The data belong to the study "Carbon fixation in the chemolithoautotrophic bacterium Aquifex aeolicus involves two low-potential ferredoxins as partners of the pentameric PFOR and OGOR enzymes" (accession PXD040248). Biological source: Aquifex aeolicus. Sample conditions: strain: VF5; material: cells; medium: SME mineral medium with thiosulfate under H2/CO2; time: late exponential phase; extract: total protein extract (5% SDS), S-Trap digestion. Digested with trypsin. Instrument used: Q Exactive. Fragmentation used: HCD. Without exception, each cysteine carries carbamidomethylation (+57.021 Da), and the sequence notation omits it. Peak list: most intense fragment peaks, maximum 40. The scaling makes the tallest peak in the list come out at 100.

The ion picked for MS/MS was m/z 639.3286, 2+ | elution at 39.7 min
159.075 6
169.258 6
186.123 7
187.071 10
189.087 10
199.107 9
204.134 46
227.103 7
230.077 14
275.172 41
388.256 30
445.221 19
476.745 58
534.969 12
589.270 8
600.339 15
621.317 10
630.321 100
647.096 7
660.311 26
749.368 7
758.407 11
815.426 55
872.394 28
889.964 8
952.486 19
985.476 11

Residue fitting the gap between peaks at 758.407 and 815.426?
Gap: 57.019 | Match: glycine (G) | Residue mass: 57.021

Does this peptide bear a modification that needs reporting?
Negative.

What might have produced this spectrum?
EPVHGSAPDIAGK (almost certain)

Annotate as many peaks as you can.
[(204.134, "y2"), (275.172, "y3"), (388.256, "y4"), (600.339, "y6"), (758.407, "y8"), (815.426, "y9"), (952.486, "y10"), (476.745, "y10 2+"), (227.103, "b2"), (186.123, "y2-H2O"), (445.221, "b4-H2O"), (589.270, "b6-H2O"), (660.311, "b7-H2O"), (872.394, "b9-H2O"), (985.476, "b10-H2O"), (199.107, "a2"), (630.321, "p-H2O 2+"), (159.075, "internal-SA")]

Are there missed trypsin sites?
No missed sites.

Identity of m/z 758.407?
m/z 758.407 is y8: the last 8 residues (SAPDIAGK), charge 1+.

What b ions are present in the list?
b2.